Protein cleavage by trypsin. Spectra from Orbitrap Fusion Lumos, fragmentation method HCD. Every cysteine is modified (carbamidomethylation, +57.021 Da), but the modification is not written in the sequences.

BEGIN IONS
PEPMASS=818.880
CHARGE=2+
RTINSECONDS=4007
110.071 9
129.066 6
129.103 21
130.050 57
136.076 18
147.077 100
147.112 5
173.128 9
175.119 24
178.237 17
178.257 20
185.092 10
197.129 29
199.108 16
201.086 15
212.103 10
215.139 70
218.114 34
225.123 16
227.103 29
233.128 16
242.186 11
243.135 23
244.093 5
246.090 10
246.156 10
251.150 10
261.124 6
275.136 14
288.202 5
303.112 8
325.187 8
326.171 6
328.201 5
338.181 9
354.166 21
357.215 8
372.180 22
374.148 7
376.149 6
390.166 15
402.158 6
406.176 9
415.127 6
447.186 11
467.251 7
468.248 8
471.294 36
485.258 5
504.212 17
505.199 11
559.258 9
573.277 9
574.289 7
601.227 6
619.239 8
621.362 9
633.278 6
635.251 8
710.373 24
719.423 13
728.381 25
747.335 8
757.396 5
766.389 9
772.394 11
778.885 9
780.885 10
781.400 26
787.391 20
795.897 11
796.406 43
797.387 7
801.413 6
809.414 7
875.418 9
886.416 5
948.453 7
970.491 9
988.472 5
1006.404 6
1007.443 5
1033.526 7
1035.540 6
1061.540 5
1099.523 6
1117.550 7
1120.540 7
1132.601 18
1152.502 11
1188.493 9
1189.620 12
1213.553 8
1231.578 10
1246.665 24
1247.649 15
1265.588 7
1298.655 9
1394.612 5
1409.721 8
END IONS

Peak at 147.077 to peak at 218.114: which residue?
The peaks are 71.037 apart, matching alanine (A) with residue mass 71.037.

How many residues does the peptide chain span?
14 residues in total.

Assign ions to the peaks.
147.08 [y1]; 218.11 [y2]; 275.14 [y3]; 406.18 [y4]; 1152.50 [y10]; 1265.59 [y11]; 243.14 [b2]; 372.18 [b3]; 485.26 [b4]; 728.38 [b6]; 1117.55 [b9]; 1231.58 [b10]; 129.07 [y1-H2O]; 130.05 [y1-NH3]; 201.09 [y2-NH3]; 1006.40 [y9-H2O]; 225.12 [b2-H2O]; 354.17 [b3-H2O]; 467.25 [b4-H2O]; 710.37 [b6-H2O]; 970.49 [b8-H2O]; 1099.52 [b9-H2O]; 215.14 [a2]; 303.11 [NMG internal]; 357.22 [LKD internal]; 374.15 [NMGA internal]; 376.15 [DPY internal]; 390.17 [PYE internal]; 504.21 [PYEN internal]; 635.25 [PYENM internal]; 136.08 [Imm-Y]

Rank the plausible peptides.
EIELKDPYENMGAQ
Assignment confidence: 99%